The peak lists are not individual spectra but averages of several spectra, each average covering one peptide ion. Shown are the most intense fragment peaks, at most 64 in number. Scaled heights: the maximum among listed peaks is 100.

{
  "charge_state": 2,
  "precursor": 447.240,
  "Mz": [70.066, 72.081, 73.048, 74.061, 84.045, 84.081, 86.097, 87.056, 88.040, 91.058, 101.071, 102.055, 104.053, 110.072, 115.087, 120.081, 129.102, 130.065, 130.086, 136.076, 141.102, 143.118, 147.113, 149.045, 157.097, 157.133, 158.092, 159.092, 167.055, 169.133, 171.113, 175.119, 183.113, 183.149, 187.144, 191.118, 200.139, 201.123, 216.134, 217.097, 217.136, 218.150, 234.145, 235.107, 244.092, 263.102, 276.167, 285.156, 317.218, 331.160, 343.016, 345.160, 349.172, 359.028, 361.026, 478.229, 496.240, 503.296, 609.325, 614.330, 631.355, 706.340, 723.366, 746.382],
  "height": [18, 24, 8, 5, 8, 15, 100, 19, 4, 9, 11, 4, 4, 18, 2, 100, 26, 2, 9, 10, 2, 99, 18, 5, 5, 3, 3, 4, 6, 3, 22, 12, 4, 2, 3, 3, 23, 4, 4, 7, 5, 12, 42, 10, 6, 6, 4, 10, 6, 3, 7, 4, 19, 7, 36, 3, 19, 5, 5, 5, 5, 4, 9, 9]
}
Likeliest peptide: GLNIFN[Deamidated]SK
How sure: very high, 99%
Modifications: deamidation on N6; Elemental formula: C40H64N10O13; Species: Escherichia coli; Order not shown by the fragments: G1-L2
Labelled peaks:
m/z 147.113: y1
m/z 234.145: y2
m/z 349.172: y3
m/z 496.240: y4
m/z 609.325: y5
m/z 723.366: y6
m/z 171.113: b2
m/z 285.156: b3
m/z 129.102: y1-18
m/z 130.086: y1-17
m/z 216.134: y2-18
m/z 331.160: y3-18
m/z 478.229: y4-18
m/z 706.340: y6-17
m/z 143.118: a2
m/z 235.107: FN[Deamidated]-28 internal
m/z 263.102: FN[Deamidated] internal
m/z 84.081: immonium K-17
m/z 86.097: immonium L/I
m/z 87.056: immonium N
m/z 120.081: immonium F

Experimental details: Taxon: Escherichia coli. Tandem mass spectra were obtained by HCD.